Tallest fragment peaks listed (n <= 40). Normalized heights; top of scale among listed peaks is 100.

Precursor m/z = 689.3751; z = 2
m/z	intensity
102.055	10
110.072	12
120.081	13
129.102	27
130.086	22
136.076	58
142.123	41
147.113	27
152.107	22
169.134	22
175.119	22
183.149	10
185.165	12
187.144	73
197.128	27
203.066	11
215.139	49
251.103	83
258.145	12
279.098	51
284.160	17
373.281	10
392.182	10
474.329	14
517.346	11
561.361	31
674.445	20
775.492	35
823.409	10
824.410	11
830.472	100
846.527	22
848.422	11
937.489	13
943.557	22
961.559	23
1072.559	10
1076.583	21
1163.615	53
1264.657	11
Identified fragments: y1 147.113; y3 373.281; y4 474.329; y5 561.361; y6 674.445; y7 775.492; y8 846.527; y9 961.559; y10 1076.583; y11 1163.615; y12 1264.657; b2 215.139; y1-H2O 129.102; y1-NH3 130.086; b2-H2O 197.128; b3-H2O 284.160; a2 187.144; internal SD 203.066
Peptide: LTSDDATLSTLLK
P(correct): 99%
Other contenders: none
Formula: C59H104N14O23; Precursor error: -3.1 ppm; Bond coverage: 11 of 12; Organism: Dicentrarchus labrax; Order taken from the database: none

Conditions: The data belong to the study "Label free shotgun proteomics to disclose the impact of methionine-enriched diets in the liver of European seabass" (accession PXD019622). The sample under study is from Dicentrarchus labrax. Sample conditions: material: liver; time: 85 days of feeding. Cleavage enzyme: trypsin. The mass spectrometer was Q Exactive.